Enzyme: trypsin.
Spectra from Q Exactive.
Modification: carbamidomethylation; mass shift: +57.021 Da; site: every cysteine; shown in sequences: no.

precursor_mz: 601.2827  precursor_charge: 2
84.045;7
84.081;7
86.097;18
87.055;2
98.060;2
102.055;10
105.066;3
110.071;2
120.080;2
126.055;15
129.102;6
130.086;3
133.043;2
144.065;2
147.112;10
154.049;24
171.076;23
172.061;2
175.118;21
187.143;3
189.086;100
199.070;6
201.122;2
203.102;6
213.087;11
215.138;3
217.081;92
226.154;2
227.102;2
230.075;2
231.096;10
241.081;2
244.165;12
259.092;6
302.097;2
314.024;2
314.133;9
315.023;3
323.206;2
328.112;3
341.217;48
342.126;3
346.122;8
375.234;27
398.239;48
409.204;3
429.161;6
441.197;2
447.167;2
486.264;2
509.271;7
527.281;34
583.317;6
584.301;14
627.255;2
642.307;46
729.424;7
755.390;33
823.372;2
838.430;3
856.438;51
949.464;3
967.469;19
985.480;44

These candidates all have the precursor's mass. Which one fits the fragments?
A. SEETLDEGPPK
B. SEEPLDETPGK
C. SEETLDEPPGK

Candidate A: SEETLDEGPPK.

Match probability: 0.99
Ions assigned: immonium E-H2O 84.05, immonium K-NH3 84.08, immonium L/I 86.10, immonium E 102.06, y1-H2O 129.10, y1-NH3 130.09, y1 147.11, int. TL-CO 187.14, a2 189.09, b2-H2O 199.07, int. ET-CO 203.10, int. ET-H2O 213.09, int. TL 215.14, b2 217.08, y2-H2O 226.15, int. ET 231.10, int. EE-H2O 241.08, y2 244.17, int. EE 259.09, int. DEG 302.10, y3-H2O 323.21, b3-H2O 328.11, y3 341.22, b3 346.12, y4 398.24, b4-H2O 429.16, b4 447.17, y5-H2O 509.27, y5 527.28, y6 642.31, y7 755.39, y8-H2O 838.43, y8 856.44, y9-H2O 967.47, y9 985.48